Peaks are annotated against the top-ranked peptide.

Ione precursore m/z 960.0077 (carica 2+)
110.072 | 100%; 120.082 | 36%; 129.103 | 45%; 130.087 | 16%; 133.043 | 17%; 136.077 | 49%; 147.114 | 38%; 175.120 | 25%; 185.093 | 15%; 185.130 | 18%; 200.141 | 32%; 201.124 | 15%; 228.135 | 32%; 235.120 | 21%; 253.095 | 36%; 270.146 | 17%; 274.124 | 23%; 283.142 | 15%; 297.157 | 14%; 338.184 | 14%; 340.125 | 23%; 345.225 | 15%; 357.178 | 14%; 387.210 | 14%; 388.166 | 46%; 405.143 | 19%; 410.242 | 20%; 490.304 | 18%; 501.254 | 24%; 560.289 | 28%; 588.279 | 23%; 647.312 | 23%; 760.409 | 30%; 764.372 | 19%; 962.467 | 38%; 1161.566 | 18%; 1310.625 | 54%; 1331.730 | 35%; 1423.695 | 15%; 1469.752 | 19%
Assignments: 147.114 is y1+ +K, 647.312 is y7+, 760.409 is y8+ +L, 1331.730 is y13+, 588.279 is b5+, 129.103 is y1-H2O+, 130.087 is y1-NH3+, 270.146 is b3-H2O+, 110.072 is Imm-H, 120.082 is Imm-F, 136.077 is Imm-Y
Peptide: SSLYHPTFLILGANNSGK [60%]; or anything else [40%]

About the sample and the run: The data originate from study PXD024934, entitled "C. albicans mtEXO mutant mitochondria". This one is from Candida albicans. Conditions of this sample: material: isolated mitochondria; extract: FASP trypsin digest. The sample was digested using trypsin. Fragmentation was carried out by HCD, with LTQ Orbitrap Elite as the instrument.